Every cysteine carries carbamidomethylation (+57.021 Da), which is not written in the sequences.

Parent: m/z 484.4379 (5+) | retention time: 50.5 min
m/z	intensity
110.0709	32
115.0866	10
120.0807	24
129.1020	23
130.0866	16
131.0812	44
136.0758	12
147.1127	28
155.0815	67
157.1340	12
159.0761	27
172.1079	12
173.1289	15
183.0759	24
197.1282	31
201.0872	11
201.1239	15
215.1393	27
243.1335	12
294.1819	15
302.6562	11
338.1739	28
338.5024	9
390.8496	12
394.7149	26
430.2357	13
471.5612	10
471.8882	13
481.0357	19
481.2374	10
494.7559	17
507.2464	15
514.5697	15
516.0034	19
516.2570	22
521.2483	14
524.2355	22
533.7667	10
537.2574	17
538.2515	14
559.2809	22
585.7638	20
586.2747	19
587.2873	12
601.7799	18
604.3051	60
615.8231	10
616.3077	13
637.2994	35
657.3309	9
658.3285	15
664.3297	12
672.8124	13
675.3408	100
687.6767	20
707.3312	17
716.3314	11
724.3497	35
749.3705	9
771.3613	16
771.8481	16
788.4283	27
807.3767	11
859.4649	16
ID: QASAAENHIHELEEALAGERDK
Probability correct: 0.90
Modifications: none | Chemical formula: C100H160N32O38 | Bonds covered: 9 of 21 | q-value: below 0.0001 | Protein: Lamin-B2 (Lmnb2, P21619) | Residues: 305-326 | Organism: Mus musculus | Measured neutral mass: 2417.153 Da
Assignments:
* 147.1127 = y1
* 604.3051 = y5
* 302.6562 = y5^2
* 675.3408 = y6
* 338.1739 = y6^2
* 788.4283 = y7
* 394.7149 = y7^2
* 859.4649 = y8
* 430.2357 = y8^2
* 494.7559 = y9^2
* 559.2809 = y10^2
* 615.8231 = y11^2
* 687.6767 = y18^3
* 129.1020 = y1-H2O
* 130.0866 = y1-NH3
* 587.2873 = y5-NH3
* 657.3309 = y6-H2O
* 183.0759 = b2-NH3
* 521.2483 = b10-H2O^2
* 585.7638 = b11-H2O^2
* 707.3312 = b13-NH3^2
* 771.3613 = b14-H2O^2
* 771.8481 = b14-NH3^2
* 172.1079 = a2
* 481.0357 = p-NH3^5
* 131.0812 = int AS-CO
* 159.0761 = int AS
* 201.0872 = int AE
* 215.1393 = int EL-CO
* 243.1335 = int EL
* 110.0709 = immonium H
* 481.2374 = p-NH3^5+i

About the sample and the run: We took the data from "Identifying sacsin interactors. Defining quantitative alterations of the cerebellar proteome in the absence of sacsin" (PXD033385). Species listed for the study: Homo sapiens and Mus musculus. Experimental condition: strain: C57BL/6; material: cerebellum; genotype: wild type; extract: whole tissue lysate (8 M urea); method: Orbitrap Exploris 480. Enzyme used for proteolysis: trypsin. Fragmentation was done with HCD.